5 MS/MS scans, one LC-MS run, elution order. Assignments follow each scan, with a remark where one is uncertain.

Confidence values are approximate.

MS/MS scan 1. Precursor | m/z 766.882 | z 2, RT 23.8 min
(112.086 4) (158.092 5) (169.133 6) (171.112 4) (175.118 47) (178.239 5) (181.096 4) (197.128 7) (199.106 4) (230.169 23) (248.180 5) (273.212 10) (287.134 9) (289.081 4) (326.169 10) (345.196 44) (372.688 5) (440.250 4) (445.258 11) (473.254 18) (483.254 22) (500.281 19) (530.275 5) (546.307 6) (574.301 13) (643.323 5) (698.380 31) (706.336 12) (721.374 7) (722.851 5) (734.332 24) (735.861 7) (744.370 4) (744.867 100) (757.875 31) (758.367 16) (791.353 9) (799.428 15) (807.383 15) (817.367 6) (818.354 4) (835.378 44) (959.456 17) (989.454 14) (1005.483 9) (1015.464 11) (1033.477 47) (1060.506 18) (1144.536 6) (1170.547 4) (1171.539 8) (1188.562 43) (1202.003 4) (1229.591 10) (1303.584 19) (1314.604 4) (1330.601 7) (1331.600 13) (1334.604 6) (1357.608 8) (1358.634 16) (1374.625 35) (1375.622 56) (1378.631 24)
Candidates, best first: {"[TMT6plex]-DQTC[Carbamidomethyl]TPTPVER": "99%"}
Molecular formula: C60[13C]4H106N17[15N]O23S
Calculated monoisotopic mass: 1531.7503 Da
Observed mass: 1531.749 Da
Annotated peaks: 112.086 immonium R-NH3; 158.092 y1-NH3; 169.133 int PV-CO; 171.112 int TP-CO; 175.118 y1; 181.096 int TP-H2O; 197.128 int PV; 199.106 int TP; 230.169 tag ion; 287.134 y2-NH3; 326.169 int PVE; 345.196 b1; 445.258 a2; 473.254 b2; 483.254 y4-NH3; 500.281 y4; 546.307 a3; 574.301 b3; 698.380 y6; 706.336 a4; 734.332 b4; 757.875 p-H2O 2+; 758.367 p-NH3 2+; 799.428 y7; 807.383 a5; 817.367 b5-H2O; 818.354 b5-NH3; 835.378 b5; 959.456 y8; 1005.483 a7; 1015.464 b7-H2O; 1033.477 b7; 1060.506 y9; 1170.547 y10-H2O; 1171.539 y10-NH3; 1188.562 y10; 1229.591 b9; 1358.634 b10

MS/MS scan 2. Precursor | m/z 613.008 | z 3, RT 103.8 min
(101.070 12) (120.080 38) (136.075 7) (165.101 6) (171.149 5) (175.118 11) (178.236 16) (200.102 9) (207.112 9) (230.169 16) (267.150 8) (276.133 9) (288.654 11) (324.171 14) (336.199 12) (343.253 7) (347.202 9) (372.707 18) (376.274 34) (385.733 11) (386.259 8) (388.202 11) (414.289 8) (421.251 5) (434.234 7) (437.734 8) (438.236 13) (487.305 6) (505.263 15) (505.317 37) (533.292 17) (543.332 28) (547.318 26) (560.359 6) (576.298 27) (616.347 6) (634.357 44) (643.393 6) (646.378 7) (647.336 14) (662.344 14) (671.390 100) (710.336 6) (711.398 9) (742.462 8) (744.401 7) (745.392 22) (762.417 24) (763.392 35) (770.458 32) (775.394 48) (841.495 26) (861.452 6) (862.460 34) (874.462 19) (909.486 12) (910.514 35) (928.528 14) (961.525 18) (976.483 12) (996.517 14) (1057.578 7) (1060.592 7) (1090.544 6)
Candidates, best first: {"[TMT6plex]-IAEQVASFQEEK[TMT6plex]": "99%"}
Molecular formula: C76[13C]8H135N17[15N]2O26
Calculated monoisotopic mass: 1836.0035 Da
Observed mass: 1836.002 Da
Annotated peaks: 101.070 immonium Q; 120.080 immonium F; 230.169 tag ion; 276.133 int FQ; 343.253 b1; 372.707 y4-H2O 2+; 376.274 y1; 414.289 b2; 487.305 y2-H2O; 505.317 y2; 543.332 b3; 616.347 y3-H2O; 634.357 y3; 643.393 a4; 671.390 b4; 742.462 a5; 744.401 y4-H2O; 745.392 y4-NH3; 762.417 y4; 770.458 b5; 841.495 b6; 909.486 y5; 910.514 b7-H2O; 928.528 b7; 996.517 y6; 1057.578 b8-H2O
Probably co-isolated: [TMT6plex]-AM[Oxidation]GAAQVVVTDLSATR, 3+, precursor 612.33. Ions: 175.118 y1; 347.202 y3; 434.234 y4; 505.263 b3; 547.318 y5; 576.298 b4; 647.336 b5; 662.344 y6; 763.392 y7; 775.394 b6; 862.460 y8; 874.462 b7; 961.525 y9; 1060.592 y10

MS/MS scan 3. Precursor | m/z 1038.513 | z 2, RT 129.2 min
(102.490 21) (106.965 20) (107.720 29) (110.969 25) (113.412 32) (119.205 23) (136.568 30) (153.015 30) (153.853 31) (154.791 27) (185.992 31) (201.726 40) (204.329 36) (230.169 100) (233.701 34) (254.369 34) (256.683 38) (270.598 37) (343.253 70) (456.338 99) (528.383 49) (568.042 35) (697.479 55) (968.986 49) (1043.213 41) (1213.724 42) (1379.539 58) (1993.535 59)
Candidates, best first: {"[TMT6plex]-LIIQWNGPESNC[Carbamidomethyl]MER": "60%"}
Observed mass: 2075.011 Da
Annotated peaks: 230.169 tag ion; 343.253 b1; 456.338 b2; 697.479 b4; 1379.539 y11

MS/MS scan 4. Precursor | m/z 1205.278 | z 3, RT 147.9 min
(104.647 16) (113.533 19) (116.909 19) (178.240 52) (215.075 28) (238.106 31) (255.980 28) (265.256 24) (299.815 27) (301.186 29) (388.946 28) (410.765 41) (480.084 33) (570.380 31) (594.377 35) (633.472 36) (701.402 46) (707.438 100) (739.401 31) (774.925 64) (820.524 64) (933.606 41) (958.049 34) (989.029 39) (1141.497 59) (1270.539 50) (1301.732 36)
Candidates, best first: {"[TMT6plex]-VLGAHILGPGAGEM[Oxidation]INEAALALEYGASC[Carbamidomethyl]EDIAR": "90%"}
Molecular formula: C153[13C]4H254N41[15N]O51S2
Calculated monoisotopic mass: 3612.8119 Da
Observed mass: 3612.812 Da
Annotated peaks: 410.765 b6 2+; 570.380 b4; 701.402 b13 2+; 707.438 b5; 774.925 b14 2+; 820.524 b6; 933.606 b7; 1141.497 y10; 1270.539 y11

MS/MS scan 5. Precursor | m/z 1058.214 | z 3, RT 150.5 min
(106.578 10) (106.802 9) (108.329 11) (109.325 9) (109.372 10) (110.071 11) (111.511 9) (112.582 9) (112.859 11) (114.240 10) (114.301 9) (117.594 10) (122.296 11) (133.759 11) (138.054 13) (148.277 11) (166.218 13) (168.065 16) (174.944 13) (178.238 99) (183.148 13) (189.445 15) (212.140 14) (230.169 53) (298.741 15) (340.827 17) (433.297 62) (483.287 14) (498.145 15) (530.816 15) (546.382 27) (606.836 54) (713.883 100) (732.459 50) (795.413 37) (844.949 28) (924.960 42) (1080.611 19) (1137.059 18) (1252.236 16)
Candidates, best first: {"[TMT6plex]-DTFFK[TMT6plex]DVDYVC[Carbamidomethyl]ISDNYWLGK[TMT6plex]": "90%"}
Molecular formula: C139[13C]12H221N28[15N]3O41S
Calculated monoisotopic mass: 3171.6196 Da
Observed mass: 3171.620 Da
Annotated peaks: 230.169 tag ion; 433.297 y2; 546.382 y3; 606.836 b6 2+; 713.883 b8 2+; 732.459 y4; 795.413 b9 2+; 844.949 b10 2+; 924.960 b11 2+; 1080.611 b5-NH3

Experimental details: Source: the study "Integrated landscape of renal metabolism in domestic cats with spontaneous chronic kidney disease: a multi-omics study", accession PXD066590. Sample from Felis catus. Tissue bead-beaten in RIPA, spiked with beta-lactoglobulin, reduced, alkylated, acetone precipitated, trypsin/Lys-C digested, TMT 6-plex labelled, pooled, RP and SCX cleaned; nanoLC-MS/MS on Orbitrap Fusion Lumos, three injections per TMT set. Sample details: material: kidney cortex. The sample was digested using trypsin. The mass spectrometer used for acquisition was Orbitrap Fusion Lumos.